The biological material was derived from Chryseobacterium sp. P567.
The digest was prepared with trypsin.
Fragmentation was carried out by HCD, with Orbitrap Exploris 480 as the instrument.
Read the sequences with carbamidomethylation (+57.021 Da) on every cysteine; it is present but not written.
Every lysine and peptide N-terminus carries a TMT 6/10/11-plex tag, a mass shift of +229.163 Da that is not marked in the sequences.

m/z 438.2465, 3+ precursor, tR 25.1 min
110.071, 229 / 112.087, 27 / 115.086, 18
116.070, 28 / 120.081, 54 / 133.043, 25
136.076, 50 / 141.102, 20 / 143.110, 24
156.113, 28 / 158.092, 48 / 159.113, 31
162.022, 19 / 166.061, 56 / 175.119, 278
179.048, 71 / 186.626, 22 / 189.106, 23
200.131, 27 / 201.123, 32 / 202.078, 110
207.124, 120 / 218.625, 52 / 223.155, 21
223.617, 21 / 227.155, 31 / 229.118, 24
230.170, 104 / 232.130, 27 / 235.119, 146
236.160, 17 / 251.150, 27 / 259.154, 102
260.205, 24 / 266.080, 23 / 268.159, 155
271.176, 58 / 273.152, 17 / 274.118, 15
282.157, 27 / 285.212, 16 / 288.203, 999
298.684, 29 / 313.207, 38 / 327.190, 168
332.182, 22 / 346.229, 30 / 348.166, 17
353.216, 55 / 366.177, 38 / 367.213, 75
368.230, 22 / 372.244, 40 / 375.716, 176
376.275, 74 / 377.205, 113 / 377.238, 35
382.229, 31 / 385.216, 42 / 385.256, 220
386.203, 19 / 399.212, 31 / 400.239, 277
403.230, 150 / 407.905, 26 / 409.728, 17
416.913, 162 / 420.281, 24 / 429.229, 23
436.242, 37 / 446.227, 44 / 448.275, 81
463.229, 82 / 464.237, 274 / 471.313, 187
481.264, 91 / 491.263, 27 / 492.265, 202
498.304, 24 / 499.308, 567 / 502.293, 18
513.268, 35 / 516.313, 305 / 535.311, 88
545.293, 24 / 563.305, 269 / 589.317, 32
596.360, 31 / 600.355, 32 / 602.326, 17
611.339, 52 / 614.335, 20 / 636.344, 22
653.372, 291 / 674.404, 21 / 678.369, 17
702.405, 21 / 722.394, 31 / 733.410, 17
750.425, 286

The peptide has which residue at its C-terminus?
Arginine, written R.

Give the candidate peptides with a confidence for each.
M(ox)SVPHLDLR
Confidence: almost certain

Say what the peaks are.
Imm-H 110.071 | Imm-R-NH3 112.087 | y1-NH3 158.092 | y1 175.119 | int LD-CO 201.123 | int PH-CO 207.124 | int HL-CO 223.155 | int LD 229.118 | intact tag 230.170 | int PH 235.119 | int HL 251.150 | y2-NH3 271.176 | y2 288.203 | y5^2 327.190 | int HLD 366.177 | y6^2 375.716 | b1 377.205 | y3-H2O 385.216 | y3-NH3 386.203 | b5^2 399.212 | b2-CH4SO 400.239 | y3 403.230 | prec-CH4SO^3 416.913 | a2 436.242 | b2-H2O 446.227 | int PHLD 463.229 | b2 464.237 | y4-H2O 498.304 | b3-CH4SO 499.308 | b7^2 513.268 | y4 516.313 | a3 535.311 | b3-H2O 545.293 | b3 563.305 | b4-CH4SO 596.360 | y5-NH3 636.344 | y5 653.372 | y6 750.425

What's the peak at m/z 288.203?
It is y2 at m/z 288.203: the last 2 residues (LR), charge 1+.